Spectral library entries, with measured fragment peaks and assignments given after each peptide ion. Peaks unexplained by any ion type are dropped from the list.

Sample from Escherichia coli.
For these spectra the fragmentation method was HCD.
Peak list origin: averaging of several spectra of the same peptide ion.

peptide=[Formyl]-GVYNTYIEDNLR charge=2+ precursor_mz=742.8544
```text
(136.076,100.0) Y immonium
(175.119,20.6) y1
(185.092,3.4) b2
(198.088,3.7) int. NT-H2O
(215.139,7.6) int. IE-CO
(216.098,6.8) int. NT
(228.134,5.4) int. NL
(243.134,4.6) int. IE
(278.114,9.6) int. YN
(288.203,5.3) y2
(348.156,5.9) b3
(402.248,11.6) y3
(517.275,8.6) y4
(545.235,8.3) b5-H2O
(563.246,4.2) b5
(646.315,16.3) y5
(759.401,16.5) y6
(922.462,18.6) y7
(1023.502,11.2) y8
(1024.521,4.2) y8 13C
(1120.521,7.6) y9-NH3
(1137.557,7.2) y9
```
Confidence in the match: 0.99

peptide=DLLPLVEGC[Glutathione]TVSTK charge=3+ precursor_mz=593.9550
```text
(129.103,8.6) y1-H2O
(130.087,4.3) y1-NH3
(147.113,7.4) y1
(185.165,6.5) int. LV-CO
(201.124,100.0) a2
(213.161,3.7) int. LV
(229.119,64.4) b2
(248.161,4.6) y2
(310.213,10.1) int. PLV
(335.193,10.7) y3
(342.204,4.8) b3
(434.263,3.5) y4
(439.256,5.4) b4
(535.311,3.5) y5
(710.826,5.6) y11-H2O^2
(719.833,9.8) y11^2
(1000.408,17.2) y7
(1129.452,11.7) y8
(1228.520,13.9) y9
(1341.605,4.1) y10
```
Confidence in the match: 0.99

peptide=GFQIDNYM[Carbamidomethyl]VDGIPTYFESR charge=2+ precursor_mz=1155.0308
```text
(101.071,100.0) Q immonium
(102.055,11.1) E immonium
(120.080,87.3) F immonium
(136.075,87.5) Y immonium
(158.092,15.5) y1-NH3
(171.112,12.1) int. GI
(175.118,41.7) y1
(177.102,55.5) a2
(181.097,21.2) int. PT-H2O
(199.107,10.4) int. PT
(201.123,16.2) int. ID-CO
(205.096,42.7) b2
(214.154,9.6) int. QI-CO
(229.117,10.5) int. ID
(230.076,13.8) int. DN
(242.149,9.2) int. QI
(262.150,47.2) y2
(276.133,15.5) int. FQ
(333.154,39.3) b3
(344.160,11.5) int. PTY-H2O
(357.176,10.3) int. QID
(362.168,9.1) int. PTY
(391.192,8.9) y3
(538.260,12.6) y4
(701.323,13.2) y5
(882.396,14.4) y7-NH3
(899.423,92.2) y7
(1069.528,80.4) y9
(1184.554,14.7) y10
```
Confidence in the match: 0.98